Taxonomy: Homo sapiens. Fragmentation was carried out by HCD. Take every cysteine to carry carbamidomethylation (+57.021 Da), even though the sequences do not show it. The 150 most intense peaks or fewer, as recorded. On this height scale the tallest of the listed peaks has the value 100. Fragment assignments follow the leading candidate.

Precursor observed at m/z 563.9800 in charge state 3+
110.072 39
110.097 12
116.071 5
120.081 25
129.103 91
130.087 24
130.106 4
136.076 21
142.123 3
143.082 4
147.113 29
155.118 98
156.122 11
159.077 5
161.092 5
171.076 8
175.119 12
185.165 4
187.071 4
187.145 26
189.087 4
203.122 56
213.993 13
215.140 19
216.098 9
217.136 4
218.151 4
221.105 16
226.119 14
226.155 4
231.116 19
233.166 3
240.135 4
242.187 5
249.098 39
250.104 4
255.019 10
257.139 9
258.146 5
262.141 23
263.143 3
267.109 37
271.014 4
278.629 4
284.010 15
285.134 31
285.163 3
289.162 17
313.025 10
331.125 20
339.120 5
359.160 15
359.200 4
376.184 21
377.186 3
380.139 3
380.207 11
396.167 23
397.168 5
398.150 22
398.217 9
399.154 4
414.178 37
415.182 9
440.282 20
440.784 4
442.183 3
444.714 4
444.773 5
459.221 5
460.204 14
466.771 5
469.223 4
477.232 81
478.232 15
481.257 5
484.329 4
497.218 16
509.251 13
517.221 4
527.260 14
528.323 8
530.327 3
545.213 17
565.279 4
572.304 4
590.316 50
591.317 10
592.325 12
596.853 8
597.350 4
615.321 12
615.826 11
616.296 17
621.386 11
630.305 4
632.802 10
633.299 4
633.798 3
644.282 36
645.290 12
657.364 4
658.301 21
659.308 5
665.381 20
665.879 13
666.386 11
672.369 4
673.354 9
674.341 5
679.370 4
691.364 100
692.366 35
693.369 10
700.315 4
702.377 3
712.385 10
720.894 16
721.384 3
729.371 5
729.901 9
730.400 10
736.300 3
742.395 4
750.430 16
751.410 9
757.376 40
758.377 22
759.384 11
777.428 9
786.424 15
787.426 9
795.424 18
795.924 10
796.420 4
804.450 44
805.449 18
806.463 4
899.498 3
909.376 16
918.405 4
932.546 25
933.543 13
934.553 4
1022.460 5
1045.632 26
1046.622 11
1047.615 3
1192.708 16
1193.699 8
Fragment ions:
y1-H2O 129.103
y1-NH3 130.087
y1-H2O isotope 130.106
y1 147.113
y2 262.141
y2 isotope 263.143
int(TND) 331.125
y3-NH3 359.160
y3 376.184
y3 isotope 377.186
y4-H2O 459.221
y4-NH3 460.204
y8^2 466.771
y4 477.232
y4 isotope 478.232
y5-H2O 572.304
y5 590.316
y5 isotope 591.317
y6-H2O 673.354
y6-NH3 674.341
y6 691.364
y6 isotope 692.366
y6 2nd isotope 693.369
y7 804.450
y7 isotope 805.449
y8 932.546
y8 isotope 933.543
y8 2nd isotope 934.553
Proposed peptide: [+43.0058]-RSTGKANKITITNDK - 98%
PTMs: carbamylation on the N-terminus
Explained intensity: 32%
Taxon: Homo sapiens
Precursor neutral mass: 1688.918 Da